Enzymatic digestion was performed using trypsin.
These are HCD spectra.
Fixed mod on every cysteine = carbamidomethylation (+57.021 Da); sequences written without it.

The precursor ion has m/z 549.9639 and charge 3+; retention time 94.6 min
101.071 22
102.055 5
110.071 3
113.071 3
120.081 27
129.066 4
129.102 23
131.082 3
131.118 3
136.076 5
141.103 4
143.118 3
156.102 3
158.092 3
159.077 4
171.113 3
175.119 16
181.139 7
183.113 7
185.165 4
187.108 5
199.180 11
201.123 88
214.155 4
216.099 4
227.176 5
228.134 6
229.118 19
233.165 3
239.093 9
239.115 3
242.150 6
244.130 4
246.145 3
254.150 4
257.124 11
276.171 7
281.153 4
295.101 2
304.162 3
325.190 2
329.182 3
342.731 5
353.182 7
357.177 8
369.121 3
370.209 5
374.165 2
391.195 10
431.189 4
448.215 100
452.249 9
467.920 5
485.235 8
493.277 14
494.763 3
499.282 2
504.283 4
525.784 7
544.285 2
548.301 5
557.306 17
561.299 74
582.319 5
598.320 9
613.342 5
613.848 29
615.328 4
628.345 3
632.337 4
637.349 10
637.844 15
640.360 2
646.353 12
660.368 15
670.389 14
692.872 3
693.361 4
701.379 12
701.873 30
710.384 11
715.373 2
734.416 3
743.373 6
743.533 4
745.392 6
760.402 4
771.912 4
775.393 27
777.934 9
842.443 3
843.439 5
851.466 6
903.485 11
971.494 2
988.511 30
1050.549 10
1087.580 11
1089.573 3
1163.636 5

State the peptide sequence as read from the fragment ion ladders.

The neutral mass is 1646.870 Da for the 3+ precursor at m/z 549.9639.

y series, read from the C-terminus, beginning at water plus a proton (19.018):
y1 175.119: +156.101 = R
y2 304.162: +129.043 = E
y3 391.195: +87.033 = S
y4 448.215: +57.020 = G
y5 561.299: +113.084 = L/I
y6 660.368: +99.069 = V
y7 775.393: +115.025 = D
y8 903.485: +128.092 = K
y9 1050.549: +147.064 = F
y10 1163.636: +113.087 = L/I
Gap from the last y ion to MH+: 484.24 = an unresolved gap

b series, N-terminal residue first, counted from a proton (1.007):
b2 229.118: +228.111 = possibly D + L/I, or E + V, or M + P (order not shown)
b3 357.177: +128.059 = Q
b4 485.235: +128.058 = Q
b5 598.320: +113.085 = L/I
b6 745.392: +147.072 = F
b8 988.511: +243.119 = possibly D + K, or G + W, or R + S (order not shown)
b9 1087.580: +99.069 = V

These steps get as far as <228.111>QQLFKDVLGSER, leaving the gaps open. Each L may be isoleucine.

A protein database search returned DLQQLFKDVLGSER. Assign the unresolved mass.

The gap of 228.111 is DL, calculated 228.111.
Peptide mass: 1646.863 Da (calculated).

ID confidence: 99%
Fragment matches: 101.071 (immonium Q); 102.055 (immonium E); 120.081 (immonium F); 143.118 (int. LG-CO); 158.092 (y1-NH3); 171.113 (int. LG); 175.119 (y1); 201.123 (a2); 214.155 (int. LQ-CO); 216.099 (y4-NH3++); 229.118 (b2); 242.150 (int. LQ); 244.130 (int. KD); 257.124 (int. QQ); 276.171 (int. FK); 281.153 (y5++); 304.162 (y2); 329.182 (a3); 357.177 (b3); 370.209 (int. LQQ); 374.165 (y3-NH3); 391.195 (y3); 431.189 (y4-NH3); 448.215 (y4); 452.249 (y8++); 485.235 (b4); 494.763 (b8++); 504.283 (int. LFKD); 525.784 (y9++); 561.299 (y5); 582.319 (y10++); 598.320 (b5); 637.349 (y11-H2O++); 637.844 (y11-NH3++); 646.353 (y11++); 660.368 (y6); 701.379 (y12-H2O++); 701.873 (y12-NH3++); 710.384 (y12++); 745.392 (b6); 775.393 (y7); 903.485 (y8); 971.494 (b8-NH3); 988.511 (b8); 1050.549 (y9); 1087.580 (b9); 1163.636 (y10)